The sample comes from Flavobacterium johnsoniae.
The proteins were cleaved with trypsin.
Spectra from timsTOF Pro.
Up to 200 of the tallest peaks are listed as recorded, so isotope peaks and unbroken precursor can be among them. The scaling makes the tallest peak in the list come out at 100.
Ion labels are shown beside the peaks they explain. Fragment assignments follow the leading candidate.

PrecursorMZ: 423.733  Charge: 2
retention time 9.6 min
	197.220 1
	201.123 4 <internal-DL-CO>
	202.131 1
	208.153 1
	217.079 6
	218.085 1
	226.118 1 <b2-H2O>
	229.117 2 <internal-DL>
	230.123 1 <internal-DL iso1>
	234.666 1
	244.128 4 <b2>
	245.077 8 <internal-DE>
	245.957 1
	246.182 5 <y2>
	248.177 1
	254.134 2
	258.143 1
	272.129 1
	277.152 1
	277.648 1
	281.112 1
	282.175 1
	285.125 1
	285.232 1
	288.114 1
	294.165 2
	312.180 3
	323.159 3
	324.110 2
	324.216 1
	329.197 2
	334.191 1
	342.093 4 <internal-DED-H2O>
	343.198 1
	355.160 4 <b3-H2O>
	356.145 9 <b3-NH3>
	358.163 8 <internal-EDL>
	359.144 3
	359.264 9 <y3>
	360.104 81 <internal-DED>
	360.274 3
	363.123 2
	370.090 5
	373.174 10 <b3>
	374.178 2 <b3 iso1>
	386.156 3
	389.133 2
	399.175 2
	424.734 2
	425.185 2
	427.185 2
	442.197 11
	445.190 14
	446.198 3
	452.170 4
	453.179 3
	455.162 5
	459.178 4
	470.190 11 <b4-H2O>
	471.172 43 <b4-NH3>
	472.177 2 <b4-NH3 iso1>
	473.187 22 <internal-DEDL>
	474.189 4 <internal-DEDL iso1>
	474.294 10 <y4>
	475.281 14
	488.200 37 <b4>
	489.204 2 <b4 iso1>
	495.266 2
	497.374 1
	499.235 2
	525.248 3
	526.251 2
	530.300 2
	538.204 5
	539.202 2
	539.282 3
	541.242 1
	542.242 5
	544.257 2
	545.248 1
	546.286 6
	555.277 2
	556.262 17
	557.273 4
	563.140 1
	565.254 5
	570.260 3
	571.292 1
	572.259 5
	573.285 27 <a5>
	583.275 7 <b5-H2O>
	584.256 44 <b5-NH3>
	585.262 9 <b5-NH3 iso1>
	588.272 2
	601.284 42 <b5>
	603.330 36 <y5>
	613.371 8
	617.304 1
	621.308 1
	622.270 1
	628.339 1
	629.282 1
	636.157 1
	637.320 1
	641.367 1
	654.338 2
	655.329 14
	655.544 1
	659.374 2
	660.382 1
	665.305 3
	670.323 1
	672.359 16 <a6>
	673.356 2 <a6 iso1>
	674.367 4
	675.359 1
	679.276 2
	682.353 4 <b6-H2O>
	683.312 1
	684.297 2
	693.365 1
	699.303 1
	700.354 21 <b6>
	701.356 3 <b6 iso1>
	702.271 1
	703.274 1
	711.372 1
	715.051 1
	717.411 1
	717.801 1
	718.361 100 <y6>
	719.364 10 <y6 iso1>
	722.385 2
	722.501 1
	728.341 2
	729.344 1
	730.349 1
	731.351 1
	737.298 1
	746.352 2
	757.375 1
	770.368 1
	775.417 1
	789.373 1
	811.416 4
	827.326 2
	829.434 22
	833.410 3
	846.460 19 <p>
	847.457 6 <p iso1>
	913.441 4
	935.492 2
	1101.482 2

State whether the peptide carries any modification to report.
Negative.

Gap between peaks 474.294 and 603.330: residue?
Between the peaks lies a gap of 129.036, matching glutamate (E), for which the residue mass is 129.043.

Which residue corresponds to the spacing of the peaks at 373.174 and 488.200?
With a residue mass of 115.027, aspartate (D) matches the gap of 115.026.

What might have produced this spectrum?
KDEDLVK (prob. 99%)

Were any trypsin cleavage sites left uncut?
The sequence shows 1: after K1.

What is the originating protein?
Transcription termination factor Rho (BKM63_22575, A0A1J7BLW9), residues 126 to 132 (not unique: other genes encoding it, 1).

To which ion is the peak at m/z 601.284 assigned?
Identity of m/z 601.284: b5 - the first 5 residues (KDEDL), charge 1+.